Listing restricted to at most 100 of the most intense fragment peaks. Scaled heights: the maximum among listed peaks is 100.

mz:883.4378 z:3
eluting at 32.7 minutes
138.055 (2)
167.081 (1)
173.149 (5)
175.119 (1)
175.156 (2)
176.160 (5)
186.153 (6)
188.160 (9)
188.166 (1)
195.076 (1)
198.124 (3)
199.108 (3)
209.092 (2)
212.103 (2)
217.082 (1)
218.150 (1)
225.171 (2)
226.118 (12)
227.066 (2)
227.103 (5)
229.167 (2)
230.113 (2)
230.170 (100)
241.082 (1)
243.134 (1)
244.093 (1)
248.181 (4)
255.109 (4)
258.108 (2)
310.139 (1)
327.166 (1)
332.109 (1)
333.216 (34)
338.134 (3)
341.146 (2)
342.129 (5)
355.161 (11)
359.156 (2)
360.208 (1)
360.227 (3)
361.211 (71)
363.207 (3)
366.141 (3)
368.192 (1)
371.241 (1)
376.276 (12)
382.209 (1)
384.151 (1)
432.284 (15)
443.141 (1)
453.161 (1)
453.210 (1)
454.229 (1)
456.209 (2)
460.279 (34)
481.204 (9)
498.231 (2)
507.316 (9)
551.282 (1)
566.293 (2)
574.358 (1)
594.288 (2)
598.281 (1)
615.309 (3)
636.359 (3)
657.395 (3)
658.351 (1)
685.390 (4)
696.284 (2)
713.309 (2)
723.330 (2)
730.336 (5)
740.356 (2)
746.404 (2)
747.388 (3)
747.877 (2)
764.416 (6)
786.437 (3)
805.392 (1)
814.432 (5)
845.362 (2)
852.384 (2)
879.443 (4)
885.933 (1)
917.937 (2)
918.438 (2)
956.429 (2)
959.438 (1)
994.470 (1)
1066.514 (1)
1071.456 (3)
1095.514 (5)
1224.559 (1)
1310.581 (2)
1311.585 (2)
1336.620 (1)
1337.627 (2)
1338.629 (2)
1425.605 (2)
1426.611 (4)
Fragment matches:
cleaved tag 230.170
b1+ 361.211
b2+ 460.279
a1+ 333.216
a2+ 432.284
internal PQ 226.118
y1+ 376.276
internal PQE 355.161
y2+ 507.316
y4+ 764.416
b5+ 814.432
internal PED 342.129
y7+ 1095.514
internal EP 227.103
b4+ 685.390
y5+ 879.443
internal EP-CO 199.108
internal PQ-CO 198.124
y3+ 636.359
a4+ 657.395
a5+ 786.437
internal QE-CO 230.113
internal QE 258.108
y13++ M+1 918.438
internal EP-H2O 209.092
internal PEDR 498.231
internal PQEPED 696.284
internal PEDRLE 740.356
y4-H2O+ 746.404
y13++ 917.937
internal TD 217.082
internal DQ 244.093
y6+ 994.470
y8+ 1224.559
internal VPQE 454.229
internal LE 243.134
internal TDD 332.109
Sequence: [TMT6plex]-MVPQEPEDRLETDDQEMK[TMT6plex] 99%
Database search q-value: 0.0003
From protein: Calcium/calmodulin-dependent protein kinase type IV (Camk4, P13234)
Protein's organism: Rattus norvegicus
Precursor neutral mass: 2647.292 Da
Order taken from the database: P3-Q4, P6-L10

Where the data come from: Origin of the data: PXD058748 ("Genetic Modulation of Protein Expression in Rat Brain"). Species: Rattus norvegicus. Sample details: material: whole brain. Cleaved with trypsin. Spectra from Orbitrap Fusion, fragmentation method HCD.